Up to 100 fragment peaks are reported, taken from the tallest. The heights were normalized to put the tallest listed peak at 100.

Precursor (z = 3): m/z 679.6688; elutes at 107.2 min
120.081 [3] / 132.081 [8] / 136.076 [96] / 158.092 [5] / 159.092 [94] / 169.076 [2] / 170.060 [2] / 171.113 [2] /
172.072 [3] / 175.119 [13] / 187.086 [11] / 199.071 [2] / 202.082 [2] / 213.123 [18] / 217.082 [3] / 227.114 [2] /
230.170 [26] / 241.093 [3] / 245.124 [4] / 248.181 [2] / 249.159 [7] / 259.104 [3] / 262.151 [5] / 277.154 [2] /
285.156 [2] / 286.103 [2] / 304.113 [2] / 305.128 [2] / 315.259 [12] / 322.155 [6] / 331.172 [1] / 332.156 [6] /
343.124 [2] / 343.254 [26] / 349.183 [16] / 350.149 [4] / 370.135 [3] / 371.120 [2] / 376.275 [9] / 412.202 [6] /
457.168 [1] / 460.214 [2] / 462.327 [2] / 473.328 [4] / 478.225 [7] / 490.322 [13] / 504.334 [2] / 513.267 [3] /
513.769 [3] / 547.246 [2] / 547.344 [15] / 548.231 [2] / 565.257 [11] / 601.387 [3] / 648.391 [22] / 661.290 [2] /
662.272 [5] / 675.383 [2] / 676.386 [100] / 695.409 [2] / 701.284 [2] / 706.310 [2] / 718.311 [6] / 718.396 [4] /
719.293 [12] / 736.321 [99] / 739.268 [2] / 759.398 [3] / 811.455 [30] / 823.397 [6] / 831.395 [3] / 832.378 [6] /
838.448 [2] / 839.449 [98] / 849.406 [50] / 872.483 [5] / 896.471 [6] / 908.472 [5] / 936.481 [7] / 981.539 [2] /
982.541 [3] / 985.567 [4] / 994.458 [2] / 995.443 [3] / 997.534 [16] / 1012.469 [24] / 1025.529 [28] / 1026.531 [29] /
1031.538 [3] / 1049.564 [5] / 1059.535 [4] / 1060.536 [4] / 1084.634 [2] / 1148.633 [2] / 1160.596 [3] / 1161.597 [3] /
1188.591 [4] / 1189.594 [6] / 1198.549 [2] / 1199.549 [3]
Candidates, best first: {"[+229.1629]-IFGEYWYLGNSESSR": "99%"}
Chemical formula: C91[13C]4H134N21[15N]O28; Precursor error: +0.2 ppm; Backbone bonds with an ion: 13 of 14; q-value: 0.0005; Source protein: GM01519p (Pld3, Q9VIF2); Organism: Drosophila melanogaster; Observed mass: 2035.985 Da
Identified fragments: [(120.081, "imm. F"), (136.076, "imm. Y"), (158.092, "y1-NH3"), (159.092, "imm. W"), (171.113, "internal LG"), (172.072, "internal GN"), (175.119, "y1"), (199.071, "internal SE-H2O"), (202.082, "internal NS"), (217.082, "internal SE"), (230.170, "whole tag"), (241.093, "internal GNS-H2O"), (245.124, "y2-NH3"), (249.159, "internal YL-CO"), (259.104, "internal GNS"), (262.151, "y2"), (277.154, "internal YL"), (285.156, "internal LGN"), (286.103, "internal SES-H2O"), (304.113, "internal SES"), (315.259, "a1"), (322.155, "internal YW-CO"), (331.172, "y3-H2O"), (332.156, "y3-NH3"), (343.254, "b1"), (349.183, "y3"), (350.149, "internal YW"), (460.214, "y4-H2O"), (462.327, "a2"), (478.225, "y4"), (490.322, "b2"), (547.246, "y5-H2O"), (547.344, "b3"), (548.231, "y5-NH3"), (565.257, "y5"), (648.391, "a4"), (661.290, "y6-H2O"), (662.272, "y6-NH3"), (676.386, "b4"), (718.311, "y7-H2O"), (719.293, "y7-NH3"), (736.321, "y7"), (811.455, "a5"), (831.395, "y8-H2O"), (832.378, "y8-NH3"), (839.449, "b5"), (849.406, "y8"), (994.458, "y9-H2O"), (995.443, "y9-NH3"), (997.534, "a6"), (1012.469, "y9"), (1025.529, "b6"), (1026.531, "b6 iso1"), (1160.596, "a7"), (1161.597, "a7 iso1"), (1188.591, "b7"), (1198.549, "y10"), (1199.549, "y10 iso1")]

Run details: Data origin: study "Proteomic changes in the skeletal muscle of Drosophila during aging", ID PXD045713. Species of origin: Drosophila melanogaster. Sample conditions: run type: fraction series; strain: w1118; material: thorax (skeletal muscle), male; mixed conditions: age 1 week and 8 weeks; fraction: 8. Enzyme: trypsin. How were the spectra acquired? On Orbitrap Fusion, using HCD.